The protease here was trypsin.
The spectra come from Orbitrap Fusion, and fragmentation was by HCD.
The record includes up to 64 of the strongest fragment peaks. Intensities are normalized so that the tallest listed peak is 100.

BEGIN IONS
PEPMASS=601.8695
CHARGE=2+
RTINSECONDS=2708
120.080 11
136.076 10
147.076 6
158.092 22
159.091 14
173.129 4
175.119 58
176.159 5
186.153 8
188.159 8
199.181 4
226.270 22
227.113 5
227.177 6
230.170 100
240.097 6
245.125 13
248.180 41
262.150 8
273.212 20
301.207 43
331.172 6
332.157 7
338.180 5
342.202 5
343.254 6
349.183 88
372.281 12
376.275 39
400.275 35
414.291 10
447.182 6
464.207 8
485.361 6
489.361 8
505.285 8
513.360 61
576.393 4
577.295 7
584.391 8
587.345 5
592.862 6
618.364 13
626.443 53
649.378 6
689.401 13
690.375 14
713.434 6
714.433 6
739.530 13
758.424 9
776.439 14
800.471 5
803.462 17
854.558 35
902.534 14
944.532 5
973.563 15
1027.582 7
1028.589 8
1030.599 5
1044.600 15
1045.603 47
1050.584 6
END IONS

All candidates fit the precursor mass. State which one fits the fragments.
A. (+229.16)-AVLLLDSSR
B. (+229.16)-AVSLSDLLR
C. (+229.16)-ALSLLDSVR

Candidate A, (+229.16)-AVLLLDSSR.

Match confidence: secure, 99%
Annotation: 230.170 whole tag | 349.183 y3 | 513.360 b3 | 175.119 y1 | 626.443 b4 | 301.207 b1 | 400.275 b2 | 854.558 b6 | 158.092 y1-NH3 | 273.212 a1 | 803.462 y7 | 690.375 y6 | 902.534 y8 | 245.125 y2-NH3 | 739.530 b5 | 372.281 a2 | 262.150 y2 | 464.207 y4 | 577.295 y5 | 332.157 y3-NH3 | 592.862 precursor-H2O 2+ | 485.361 a3 | 331.172 y3-H2O | 227.177 internal LL | 447.182 y4-NH3 | 342.202 internal LLD | 199.181 internal LL-CO